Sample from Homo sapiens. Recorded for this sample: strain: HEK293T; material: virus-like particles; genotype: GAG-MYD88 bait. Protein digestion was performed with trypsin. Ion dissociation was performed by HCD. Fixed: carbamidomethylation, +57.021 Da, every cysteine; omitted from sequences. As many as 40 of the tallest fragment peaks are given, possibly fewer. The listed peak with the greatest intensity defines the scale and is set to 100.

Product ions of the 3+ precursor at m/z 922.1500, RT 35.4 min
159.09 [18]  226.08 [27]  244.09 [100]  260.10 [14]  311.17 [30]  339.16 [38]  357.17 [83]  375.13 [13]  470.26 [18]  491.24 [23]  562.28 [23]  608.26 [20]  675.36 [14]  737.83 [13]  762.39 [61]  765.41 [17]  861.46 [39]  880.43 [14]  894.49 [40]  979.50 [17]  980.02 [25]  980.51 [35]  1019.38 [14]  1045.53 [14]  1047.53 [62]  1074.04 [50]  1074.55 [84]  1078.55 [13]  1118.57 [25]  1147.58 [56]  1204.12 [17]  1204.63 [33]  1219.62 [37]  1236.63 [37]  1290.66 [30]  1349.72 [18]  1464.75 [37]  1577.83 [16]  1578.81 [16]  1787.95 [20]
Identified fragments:
y6+	765.41
y7+ +D	880.43
y8+ +V	979.50
y11+ +SAV	1236.63
y12+ +I	1349.72
y12++	675.36
y13+ +D	1464.75
y14+ +L	1577.83
y16+ +PL	1787.95
y16++	894.49
y18++ +GN	980.02
y19++ +M	1045.53
y20++ +G	1074.04
y21++ +F	1147.58
y22++ +L	1204.12
b2+ +EN	244.09
b3+ +I	357.17
b4+ +L	470.26
y11-NH3+	1219.62
b2-H2O+	226.08
b3-H2O+	339.16
y18++ 13C	980.51
y20++ 13C	1074.55
y22++ 13C	1204.63
Sequence: ENILFGMGNPLLDISAVVDKDFLDK selected as M+1
Conf.: 90%
Matched intensity: 67% | Taxon: Homo sapiens | Residues the ladder does not order: E1-N2, G8-N9, P10-L11, S15-V17, K20-K25